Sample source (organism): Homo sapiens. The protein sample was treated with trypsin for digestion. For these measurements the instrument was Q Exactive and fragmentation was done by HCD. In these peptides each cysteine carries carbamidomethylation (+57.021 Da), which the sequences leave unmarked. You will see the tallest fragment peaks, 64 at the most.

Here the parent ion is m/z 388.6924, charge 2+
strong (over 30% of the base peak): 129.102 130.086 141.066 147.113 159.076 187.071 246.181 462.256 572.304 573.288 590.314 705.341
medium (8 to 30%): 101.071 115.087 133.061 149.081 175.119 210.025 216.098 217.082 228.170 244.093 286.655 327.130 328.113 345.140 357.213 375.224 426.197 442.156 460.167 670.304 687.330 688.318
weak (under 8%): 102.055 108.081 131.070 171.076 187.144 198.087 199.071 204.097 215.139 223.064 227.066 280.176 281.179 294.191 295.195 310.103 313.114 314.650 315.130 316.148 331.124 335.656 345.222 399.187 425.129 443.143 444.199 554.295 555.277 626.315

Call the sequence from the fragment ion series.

The neutral mass of the precursor (m/z 388.6924, 2+) is 775.370 Da.

y series | from C-terminus | start H2O + H+ (19.018):
y1 147.113: +128.095 = K
y2 246.181: +99.068 = V
y3 375.224: +129.043 = E
y4 462.256: +87.032 = S
y5 590.314: +128.058 = Q
y6 705.341: +115.027 = D
Subtracting the last y ion from MH+: 71.04 = A

Start at 1.007 (a proton) and follow the b series from the N-terminus:
b? 187.071: +186.064 = tentatively W, or A + D, or E + G, order unknown
b? 315.130: +128.059 = Q

The peptide ADQSEVK is the match, with a theoretical mass of 775.371 Da.

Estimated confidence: confident
Fragment annotation: y1 +K at 147.11; y2 +V at 246.18; y3 +E at 375.22; y4 +S at 462.26; y5 +Q at 590.31; y6 +D at 705.34; b2 +AD at 187.07; b3 +Q at 315.13; y1-H2O at 129.10; y1-NH3 at 130.09; y2-H2O at 228.17; y3-H2O at 357.21; y5-H2O at 572.30; y5-NH3 at 573.29; y5-H2O(2+) at 286.66; y6-H2O at 687.33; y6-NH3 at 688.32; a2 at 159.08; int QS-H2O at 198.09; int SE-H2O at 199.07; int QS at 216.10; int SE at 217.08; int DQ at 244.09; int DQS-H2O at 313.11; int SEV at 316.15; int QSE-H2O at 327.13; int DQS at 331.12; int QSE at 345.14; int DQSE at 460.17; immonium Q at 101.07; immonium E at 102.06